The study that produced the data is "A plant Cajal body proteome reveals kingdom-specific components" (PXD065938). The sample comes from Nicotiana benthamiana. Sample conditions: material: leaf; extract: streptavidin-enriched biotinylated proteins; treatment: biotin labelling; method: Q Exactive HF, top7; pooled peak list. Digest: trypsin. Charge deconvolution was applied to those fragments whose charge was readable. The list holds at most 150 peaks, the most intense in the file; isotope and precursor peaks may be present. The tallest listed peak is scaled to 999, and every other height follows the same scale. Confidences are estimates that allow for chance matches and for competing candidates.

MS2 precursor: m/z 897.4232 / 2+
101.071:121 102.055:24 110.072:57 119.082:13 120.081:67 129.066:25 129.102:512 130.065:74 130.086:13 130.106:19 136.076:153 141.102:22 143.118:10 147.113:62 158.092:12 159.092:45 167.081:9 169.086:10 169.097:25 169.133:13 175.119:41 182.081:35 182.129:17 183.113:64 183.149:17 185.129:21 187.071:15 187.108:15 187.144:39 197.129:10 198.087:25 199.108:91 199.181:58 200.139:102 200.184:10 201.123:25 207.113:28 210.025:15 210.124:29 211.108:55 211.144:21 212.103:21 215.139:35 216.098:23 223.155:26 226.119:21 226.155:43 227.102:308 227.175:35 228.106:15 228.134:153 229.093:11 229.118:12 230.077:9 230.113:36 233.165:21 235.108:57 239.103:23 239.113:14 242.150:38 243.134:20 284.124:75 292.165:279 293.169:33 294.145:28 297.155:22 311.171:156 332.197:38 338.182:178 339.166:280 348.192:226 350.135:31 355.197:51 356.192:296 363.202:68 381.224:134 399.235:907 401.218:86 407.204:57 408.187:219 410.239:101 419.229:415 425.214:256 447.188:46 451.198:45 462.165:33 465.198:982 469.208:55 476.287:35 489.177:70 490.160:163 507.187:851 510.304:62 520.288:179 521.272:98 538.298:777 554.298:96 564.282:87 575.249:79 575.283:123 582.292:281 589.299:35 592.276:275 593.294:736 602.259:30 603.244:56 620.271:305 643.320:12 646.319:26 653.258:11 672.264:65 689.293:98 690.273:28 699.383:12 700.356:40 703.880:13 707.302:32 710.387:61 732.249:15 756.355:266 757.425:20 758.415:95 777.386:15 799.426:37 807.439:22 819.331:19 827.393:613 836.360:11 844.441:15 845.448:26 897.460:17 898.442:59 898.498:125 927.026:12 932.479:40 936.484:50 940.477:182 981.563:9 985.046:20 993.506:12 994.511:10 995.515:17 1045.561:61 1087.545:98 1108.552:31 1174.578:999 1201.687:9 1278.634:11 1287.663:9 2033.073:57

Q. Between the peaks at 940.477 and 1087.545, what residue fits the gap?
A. The gap equals 147.068 and corresponds to phenylalanine (F), which has a residue mass of 147.068.

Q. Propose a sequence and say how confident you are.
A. QVQC[+47.9847]ISFIAYKPEGY - 90%

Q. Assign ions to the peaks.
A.
ion	m/z
y1	182.08
y2	239.10
y4	465.20
y5	593.29
y6	756.36
y7	827.39
y8	940.48
y9	1087.55
y10	1174.58
y11	1287.66
b2	228.13
b3	356.19
b4	507.19
b5	620.27
b6	707.30
y3-H2O	350.14
y4-H2O	447.19
y5-H2O	575.28
b2-H2O	210.12
b2-NH3	211.11
b3-H2O	338.18
b3-NH3	339.17
b4-H2O	489.18
b4-NH3	490.16
b5-H2O	602.26
b5-NH3	603.24
b6-H2O	689.29
b6-NH3	690.27
b7-H2O	836.36
a1	101.07
a2	200.14
a5	592.28
internal IS-H2O	183.11
internal IA	185.13
internal EG	187.07
internal PE-CO	199.11
internal IS	201.12
internal SF-CO	207.11
internal KP	226.16
internal PE	227.10
internal SF	235.11
internal PEG	284.12
internal YK	292.17
internal FIA	332.20
internal ISF	348.19
internal KPE	355.20
internal AYK	363.20
internal SFIA	419.23
internal IAYK	476.29
imm. E	102.06
imm. F	120.08
imm. Y	136.08
internal PE+i	228.11
internal YK+i	293.17